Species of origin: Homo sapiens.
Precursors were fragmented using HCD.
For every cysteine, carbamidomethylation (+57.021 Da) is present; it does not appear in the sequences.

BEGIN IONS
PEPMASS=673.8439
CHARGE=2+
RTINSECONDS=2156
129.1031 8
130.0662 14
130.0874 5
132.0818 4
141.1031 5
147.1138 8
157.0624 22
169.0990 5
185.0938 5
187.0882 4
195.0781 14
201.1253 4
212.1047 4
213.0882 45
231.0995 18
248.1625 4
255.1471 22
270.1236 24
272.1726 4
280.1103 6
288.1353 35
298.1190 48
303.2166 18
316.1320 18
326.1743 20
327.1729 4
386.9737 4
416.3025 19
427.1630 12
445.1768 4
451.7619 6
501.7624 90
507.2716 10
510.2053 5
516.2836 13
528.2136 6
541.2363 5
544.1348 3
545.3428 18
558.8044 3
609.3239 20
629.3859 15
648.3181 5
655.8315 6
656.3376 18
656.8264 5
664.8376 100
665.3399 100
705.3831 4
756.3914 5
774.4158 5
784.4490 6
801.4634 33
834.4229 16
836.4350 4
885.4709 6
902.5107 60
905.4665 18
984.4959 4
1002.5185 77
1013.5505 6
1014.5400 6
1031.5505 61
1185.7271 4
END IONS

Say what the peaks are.
129.10 [y1-H2O] | 130.09 [y1-NH3] | 147.11 [y1] | 213.09 [int(ET-H2O)] | 231.10 [int(ET)] | 288.14 [a2] | 298.12 [b2-H2O] | 303.22 [y2] | 316.13 [b2] | 416.30 [y3] | 427.16 [b3-H2O] | 445.18 [b3] | 451.76 [y7++] | 507.27 [y8-H2O++] | 516.28 [y8++] | 528.21 [b4-H2O] | 545.34 [y4] | 609.32 [y9++] | 664.84 [prec-H2O++] | 665.34 [prec-NH3++] | 784.45 [y6-NH3] | 801.46 [y6] | 902.51 [y7] | 1013.55 [y8-H2O] | 1014.54 [y8-NH3] | 1031.55 [y8]

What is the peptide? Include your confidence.
  EWETQQELRK: 99%

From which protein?
IQ motif and ubiquitin-like domain-containing protein (IQUB, Q8NA54), residues 370 to 379.